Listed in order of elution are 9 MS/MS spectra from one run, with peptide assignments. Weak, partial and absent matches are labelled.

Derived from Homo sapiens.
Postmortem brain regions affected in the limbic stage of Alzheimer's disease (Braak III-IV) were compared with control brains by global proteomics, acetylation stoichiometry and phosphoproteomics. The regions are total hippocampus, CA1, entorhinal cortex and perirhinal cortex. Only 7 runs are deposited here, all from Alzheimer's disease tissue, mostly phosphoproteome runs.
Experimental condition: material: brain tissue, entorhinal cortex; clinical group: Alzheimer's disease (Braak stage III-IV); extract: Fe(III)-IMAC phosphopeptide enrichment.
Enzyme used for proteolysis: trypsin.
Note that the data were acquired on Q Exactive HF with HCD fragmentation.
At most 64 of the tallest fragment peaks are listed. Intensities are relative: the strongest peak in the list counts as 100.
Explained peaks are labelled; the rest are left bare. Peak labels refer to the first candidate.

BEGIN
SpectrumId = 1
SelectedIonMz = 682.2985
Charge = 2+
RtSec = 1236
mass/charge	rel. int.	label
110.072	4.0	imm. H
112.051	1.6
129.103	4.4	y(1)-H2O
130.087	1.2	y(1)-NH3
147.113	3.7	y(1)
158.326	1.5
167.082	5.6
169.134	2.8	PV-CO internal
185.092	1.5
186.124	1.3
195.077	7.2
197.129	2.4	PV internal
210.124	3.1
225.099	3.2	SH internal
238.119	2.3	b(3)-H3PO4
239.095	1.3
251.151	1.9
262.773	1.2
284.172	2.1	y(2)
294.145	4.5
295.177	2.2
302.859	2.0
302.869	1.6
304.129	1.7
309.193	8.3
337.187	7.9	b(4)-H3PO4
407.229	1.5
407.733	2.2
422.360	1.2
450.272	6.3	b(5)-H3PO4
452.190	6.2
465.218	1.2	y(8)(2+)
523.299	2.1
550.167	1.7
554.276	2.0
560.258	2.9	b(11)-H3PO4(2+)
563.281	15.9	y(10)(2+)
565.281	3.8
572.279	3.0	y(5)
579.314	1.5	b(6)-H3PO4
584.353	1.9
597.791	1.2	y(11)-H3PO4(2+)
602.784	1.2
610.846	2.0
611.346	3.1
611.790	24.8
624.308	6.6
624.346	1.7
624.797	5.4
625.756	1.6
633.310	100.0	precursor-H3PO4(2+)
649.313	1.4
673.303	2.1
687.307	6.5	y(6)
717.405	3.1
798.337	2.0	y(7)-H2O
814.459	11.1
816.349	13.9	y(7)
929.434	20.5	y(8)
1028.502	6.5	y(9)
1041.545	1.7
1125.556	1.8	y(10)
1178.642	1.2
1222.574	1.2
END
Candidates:
  AS[Phospho]PVLEDNSSHK, 99%
Theoretical neutral mass: 1362.5817 Da | Error: +0.6 ppm | Matched intensity: 61% | Cleavages seen: 8 of 11

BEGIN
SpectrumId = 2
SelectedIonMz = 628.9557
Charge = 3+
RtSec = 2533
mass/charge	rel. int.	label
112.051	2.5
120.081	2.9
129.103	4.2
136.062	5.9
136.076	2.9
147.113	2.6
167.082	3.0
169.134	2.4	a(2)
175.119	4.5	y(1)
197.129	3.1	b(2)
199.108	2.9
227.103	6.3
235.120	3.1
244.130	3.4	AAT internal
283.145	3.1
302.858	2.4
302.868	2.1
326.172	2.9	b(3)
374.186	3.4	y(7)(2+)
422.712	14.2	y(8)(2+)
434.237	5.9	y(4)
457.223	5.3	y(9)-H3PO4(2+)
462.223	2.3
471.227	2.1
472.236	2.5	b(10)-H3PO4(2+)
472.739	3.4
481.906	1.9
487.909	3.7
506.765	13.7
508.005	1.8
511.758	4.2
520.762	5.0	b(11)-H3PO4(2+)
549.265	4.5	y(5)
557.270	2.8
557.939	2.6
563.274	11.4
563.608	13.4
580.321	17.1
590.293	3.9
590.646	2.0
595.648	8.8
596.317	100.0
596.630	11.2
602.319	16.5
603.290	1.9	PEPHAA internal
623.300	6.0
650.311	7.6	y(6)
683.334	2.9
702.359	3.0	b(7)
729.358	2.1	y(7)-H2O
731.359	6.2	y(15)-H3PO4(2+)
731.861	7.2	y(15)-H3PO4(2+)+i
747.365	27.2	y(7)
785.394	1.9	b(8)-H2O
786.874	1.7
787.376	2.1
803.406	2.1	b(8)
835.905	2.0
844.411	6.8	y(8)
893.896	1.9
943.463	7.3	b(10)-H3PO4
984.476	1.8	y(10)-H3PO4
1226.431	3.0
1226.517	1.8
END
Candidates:
  VPEPHAATAS[Phospho]PPTDGTTR, 99%
Theoretical neutral mass: 1883.8415 Da | Error: +2.0 ppm | Matched intensity: 31% | Cleavages seen: 10 of 17

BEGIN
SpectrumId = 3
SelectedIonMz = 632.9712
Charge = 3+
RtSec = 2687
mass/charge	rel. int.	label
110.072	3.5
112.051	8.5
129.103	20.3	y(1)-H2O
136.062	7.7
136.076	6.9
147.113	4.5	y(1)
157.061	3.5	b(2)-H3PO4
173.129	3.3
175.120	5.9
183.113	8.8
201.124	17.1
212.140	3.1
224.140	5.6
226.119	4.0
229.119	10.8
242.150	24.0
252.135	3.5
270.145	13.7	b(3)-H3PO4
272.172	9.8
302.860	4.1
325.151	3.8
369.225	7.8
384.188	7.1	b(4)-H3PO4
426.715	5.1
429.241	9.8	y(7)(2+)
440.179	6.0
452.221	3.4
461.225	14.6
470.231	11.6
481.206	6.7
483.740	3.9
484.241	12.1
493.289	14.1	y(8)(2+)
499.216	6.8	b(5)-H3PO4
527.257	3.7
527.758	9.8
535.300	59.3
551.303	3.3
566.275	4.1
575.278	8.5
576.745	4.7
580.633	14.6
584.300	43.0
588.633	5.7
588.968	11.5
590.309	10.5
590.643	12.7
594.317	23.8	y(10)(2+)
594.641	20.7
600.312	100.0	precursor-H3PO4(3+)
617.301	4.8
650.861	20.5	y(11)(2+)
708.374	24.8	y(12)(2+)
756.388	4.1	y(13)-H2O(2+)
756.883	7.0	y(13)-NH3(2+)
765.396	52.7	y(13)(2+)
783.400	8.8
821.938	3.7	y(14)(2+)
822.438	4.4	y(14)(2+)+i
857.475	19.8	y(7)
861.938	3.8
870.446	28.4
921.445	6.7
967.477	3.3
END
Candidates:
  S[Phospho]SLNDISDKPEKDQLK, 60%
  SS[Phospho]LNDISDKPEKDQLK, 40%
Localization is not certain.

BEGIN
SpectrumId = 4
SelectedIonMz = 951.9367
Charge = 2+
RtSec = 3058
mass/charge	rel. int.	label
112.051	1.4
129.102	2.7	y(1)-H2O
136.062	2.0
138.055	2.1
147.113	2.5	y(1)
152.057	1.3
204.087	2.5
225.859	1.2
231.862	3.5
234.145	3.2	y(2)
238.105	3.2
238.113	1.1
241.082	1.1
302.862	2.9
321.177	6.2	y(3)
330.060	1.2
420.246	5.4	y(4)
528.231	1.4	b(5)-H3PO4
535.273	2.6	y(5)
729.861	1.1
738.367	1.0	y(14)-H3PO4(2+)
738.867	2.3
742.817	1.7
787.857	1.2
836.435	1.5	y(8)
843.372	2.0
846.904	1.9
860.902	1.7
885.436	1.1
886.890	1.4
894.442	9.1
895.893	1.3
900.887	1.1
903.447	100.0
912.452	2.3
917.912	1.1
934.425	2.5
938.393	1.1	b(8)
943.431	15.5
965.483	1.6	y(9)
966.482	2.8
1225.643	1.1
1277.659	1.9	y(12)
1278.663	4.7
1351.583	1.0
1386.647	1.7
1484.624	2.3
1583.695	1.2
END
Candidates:
  LSEES[Phospho]PSKETSLDVSSK, 98%
Theoretical neutral mass: 1901.8507 Da | Error: +4.3 ppm | Matched intensity: 14% | Cleavages seen: 8 of 16

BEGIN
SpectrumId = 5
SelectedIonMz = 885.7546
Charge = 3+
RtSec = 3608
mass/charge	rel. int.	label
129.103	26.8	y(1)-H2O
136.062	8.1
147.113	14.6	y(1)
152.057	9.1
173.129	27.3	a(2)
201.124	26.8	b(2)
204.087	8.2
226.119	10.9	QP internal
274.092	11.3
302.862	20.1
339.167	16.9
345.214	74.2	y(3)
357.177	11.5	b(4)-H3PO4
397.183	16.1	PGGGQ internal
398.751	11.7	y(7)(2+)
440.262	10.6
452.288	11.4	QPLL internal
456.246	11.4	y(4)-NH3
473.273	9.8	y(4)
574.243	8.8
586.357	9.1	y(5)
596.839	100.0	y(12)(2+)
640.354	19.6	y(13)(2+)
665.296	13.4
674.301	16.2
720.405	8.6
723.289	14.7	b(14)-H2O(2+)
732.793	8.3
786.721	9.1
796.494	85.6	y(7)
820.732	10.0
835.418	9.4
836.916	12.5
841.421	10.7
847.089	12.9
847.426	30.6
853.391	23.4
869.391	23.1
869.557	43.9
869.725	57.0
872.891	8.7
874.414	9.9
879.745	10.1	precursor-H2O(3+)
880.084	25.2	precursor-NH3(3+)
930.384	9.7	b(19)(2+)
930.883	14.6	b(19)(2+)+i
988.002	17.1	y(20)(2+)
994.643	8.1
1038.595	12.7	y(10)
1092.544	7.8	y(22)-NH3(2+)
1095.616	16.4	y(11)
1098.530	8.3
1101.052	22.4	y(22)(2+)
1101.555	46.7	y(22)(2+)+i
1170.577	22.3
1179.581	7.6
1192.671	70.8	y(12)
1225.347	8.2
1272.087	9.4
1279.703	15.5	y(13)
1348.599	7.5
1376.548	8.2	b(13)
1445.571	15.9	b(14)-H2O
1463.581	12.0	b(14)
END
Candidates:
  LSSS[Phospho]PESQHGGTQSPGGGQPLLQPTK, 70%
  LSS[Phospho]SPESQHGGTQSPGGGQPLLQPTK, 15%
Localization is not certain.

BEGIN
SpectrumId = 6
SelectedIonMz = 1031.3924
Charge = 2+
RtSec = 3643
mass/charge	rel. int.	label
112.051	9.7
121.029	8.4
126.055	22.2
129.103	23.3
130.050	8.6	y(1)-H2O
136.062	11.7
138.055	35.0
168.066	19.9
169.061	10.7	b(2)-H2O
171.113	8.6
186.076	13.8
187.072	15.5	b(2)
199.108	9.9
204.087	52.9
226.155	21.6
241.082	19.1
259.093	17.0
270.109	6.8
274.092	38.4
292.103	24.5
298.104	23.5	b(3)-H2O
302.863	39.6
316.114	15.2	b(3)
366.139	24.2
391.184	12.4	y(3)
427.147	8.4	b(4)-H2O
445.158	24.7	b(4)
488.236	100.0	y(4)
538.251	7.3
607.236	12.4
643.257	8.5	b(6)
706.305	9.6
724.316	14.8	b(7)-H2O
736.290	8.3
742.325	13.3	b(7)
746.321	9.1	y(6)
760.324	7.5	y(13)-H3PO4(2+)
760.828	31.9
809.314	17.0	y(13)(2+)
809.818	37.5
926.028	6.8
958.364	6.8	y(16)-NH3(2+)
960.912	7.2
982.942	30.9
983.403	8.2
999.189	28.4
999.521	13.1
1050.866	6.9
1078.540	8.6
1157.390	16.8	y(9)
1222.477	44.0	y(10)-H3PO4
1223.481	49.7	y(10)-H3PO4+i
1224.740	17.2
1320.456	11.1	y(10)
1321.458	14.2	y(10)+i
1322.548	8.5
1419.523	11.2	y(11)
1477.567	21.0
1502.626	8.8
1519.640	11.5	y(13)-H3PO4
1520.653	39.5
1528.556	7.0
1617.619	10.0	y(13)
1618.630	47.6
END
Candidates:
  EGEEPTVYS[Phospho]DEEEPKDE, 99%
Theoretical neutral mass: 2060.7623 Da | Error: +3.8 ppm | Matched intensity: 38% | Cleavages seen: 9 of 16

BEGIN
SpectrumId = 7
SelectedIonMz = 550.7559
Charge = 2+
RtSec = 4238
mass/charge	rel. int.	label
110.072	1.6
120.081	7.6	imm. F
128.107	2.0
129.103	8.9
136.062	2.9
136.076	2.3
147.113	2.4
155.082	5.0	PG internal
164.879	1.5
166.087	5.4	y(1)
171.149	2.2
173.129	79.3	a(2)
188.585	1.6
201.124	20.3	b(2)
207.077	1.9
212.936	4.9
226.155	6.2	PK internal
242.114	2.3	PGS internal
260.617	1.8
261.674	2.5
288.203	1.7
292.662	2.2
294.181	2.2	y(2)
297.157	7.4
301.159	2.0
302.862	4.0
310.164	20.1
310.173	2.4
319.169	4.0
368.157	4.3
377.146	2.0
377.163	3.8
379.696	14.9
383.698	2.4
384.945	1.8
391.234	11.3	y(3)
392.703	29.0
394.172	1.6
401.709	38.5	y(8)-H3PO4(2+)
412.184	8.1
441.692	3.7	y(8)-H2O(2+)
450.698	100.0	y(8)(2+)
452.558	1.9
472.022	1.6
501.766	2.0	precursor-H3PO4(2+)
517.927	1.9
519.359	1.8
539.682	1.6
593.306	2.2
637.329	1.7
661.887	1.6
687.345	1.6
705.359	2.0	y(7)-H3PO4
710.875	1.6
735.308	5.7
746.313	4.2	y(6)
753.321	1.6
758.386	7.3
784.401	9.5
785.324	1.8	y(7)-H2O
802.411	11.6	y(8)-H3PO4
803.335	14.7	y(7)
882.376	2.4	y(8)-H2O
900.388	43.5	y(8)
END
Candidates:
  SLPGSTS[Phospho]PKF, 75%
  SLPGS[Phospho]TSPKF, 10%
  SLPGST[Phospho]SPKF, 10%
Localization is not certain.

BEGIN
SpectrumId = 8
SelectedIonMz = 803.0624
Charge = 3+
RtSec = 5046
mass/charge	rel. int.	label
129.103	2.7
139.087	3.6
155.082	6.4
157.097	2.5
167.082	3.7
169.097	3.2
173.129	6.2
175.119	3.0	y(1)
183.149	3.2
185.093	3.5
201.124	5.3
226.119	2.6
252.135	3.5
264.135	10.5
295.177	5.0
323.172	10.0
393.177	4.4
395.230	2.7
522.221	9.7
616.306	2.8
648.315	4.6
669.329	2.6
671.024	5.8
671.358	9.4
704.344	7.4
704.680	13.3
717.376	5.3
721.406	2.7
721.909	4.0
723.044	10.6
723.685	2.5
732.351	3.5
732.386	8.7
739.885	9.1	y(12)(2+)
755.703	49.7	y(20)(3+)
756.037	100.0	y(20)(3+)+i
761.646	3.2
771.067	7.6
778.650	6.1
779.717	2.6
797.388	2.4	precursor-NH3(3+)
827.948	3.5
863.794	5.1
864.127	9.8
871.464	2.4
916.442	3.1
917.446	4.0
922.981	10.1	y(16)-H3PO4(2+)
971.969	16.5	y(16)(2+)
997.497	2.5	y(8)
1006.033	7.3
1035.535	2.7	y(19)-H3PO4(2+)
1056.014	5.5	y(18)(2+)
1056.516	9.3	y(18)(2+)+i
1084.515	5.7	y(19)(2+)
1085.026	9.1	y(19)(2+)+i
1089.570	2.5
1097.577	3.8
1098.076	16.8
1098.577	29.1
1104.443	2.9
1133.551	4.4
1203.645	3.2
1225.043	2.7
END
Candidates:
  AAPGPAPLSS[Phospho]PVREPPQLEEER, 65%
  AAPGPAPLS[Phospho]SPVREPPQLEEER, 20%
Localization is not certain.

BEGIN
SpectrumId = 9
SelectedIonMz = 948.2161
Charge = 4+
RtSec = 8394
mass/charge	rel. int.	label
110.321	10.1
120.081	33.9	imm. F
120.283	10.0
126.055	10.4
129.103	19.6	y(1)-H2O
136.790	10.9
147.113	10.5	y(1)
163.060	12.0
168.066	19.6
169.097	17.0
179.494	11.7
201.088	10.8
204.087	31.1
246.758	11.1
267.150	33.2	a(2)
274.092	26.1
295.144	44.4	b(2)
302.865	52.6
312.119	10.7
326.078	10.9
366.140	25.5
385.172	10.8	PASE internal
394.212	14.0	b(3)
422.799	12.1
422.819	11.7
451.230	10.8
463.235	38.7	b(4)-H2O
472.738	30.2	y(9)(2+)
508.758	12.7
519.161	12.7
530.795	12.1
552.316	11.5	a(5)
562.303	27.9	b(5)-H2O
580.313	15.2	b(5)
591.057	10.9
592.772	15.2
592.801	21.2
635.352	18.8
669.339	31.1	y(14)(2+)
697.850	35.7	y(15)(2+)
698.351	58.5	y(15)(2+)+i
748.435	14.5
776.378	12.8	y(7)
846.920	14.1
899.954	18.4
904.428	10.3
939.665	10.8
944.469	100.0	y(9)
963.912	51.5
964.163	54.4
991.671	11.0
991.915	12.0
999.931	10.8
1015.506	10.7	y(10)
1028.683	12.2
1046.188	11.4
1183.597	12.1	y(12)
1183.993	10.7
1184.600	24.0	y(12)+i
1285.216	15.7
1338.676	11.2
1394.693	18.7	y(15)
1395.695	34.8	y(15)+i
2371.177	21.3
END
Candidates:
  FFVSVPGNVLATLNGSVLDS[Phospho]PAEGPGPAAPASEVEGQK via the M+1 peak, 35%
  FFVSVPGNVLAT[Phospho]LN[Deamidated]GSVLDSPAEGPGPAAPASEVEGQK, 25%
  FFVSVPGNVLAT[Phospho]LNGSVLDSPAEGPGPAAPASEVEGQK via the M+1 peak, 15%
  FFVSVPGNVLATLNGS[Phospho]VLDSPAEGPGPAAPASEVEGQK via the M+1 peak, 15%